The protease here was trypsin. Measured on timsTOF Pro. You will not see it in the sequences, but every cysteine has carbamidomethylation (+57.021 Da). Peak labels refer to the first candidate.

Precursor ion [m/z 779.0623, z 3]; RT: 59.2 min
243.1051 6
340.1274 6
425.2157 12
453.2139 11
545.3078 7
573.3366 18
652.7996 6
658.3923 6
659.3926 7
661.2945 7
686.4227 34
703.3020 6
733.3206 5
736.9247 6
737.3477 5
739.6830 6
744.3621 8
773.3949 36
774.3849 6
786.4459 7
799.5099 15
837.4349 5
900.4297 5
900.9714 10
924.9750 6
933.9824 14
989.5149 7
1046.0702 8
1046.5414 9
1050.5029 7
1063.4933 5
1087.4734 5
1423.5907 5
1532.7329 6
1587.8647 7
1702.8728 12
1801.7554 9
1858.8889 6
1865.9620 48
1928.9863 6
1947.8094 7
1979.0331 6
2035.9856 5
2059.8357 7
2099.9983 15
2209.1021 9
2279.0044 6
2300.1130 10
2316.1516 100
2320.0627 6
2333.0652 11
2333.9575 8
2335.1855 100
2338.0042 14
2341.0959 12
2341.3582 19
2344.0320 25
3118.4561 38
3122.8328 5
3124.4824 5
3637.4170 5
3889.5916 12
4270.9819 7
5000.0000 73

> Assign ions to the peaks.
| m/z | ion |
|---|---|
| 573.3366 | y5 |
| 686.4227 | y6 |
| 799.5099 | y7 |
| 736.9247 | y13++ |
| 1587.8647 | y14 |
| 1702.8728 | y15 |
| 1865.9620 | y16 |
| 1979.0331 | y17 |
| 243.1051 | b2 |
| 1423.5907 | b12 |
| 924.9750 | y16-NH3++ |
| 340.1274 | b3-NH3 |
| 453.2139 | b4-NH3 |
| 703.3020 | b12-H2O++ |
| 773.3949 | precursor-NH3+++ |
| 2335.1855 | precursor |

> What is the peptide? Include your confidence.
QNNIYDDEKTSDLILQGQLK (confidence 99%)

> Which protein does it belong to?
G protein-coupled receptor kinase (XAT740_LOCUS46675, A0A816A7C3, Adineta ricciae), residues 555 to 574 (shared; other genes: 17).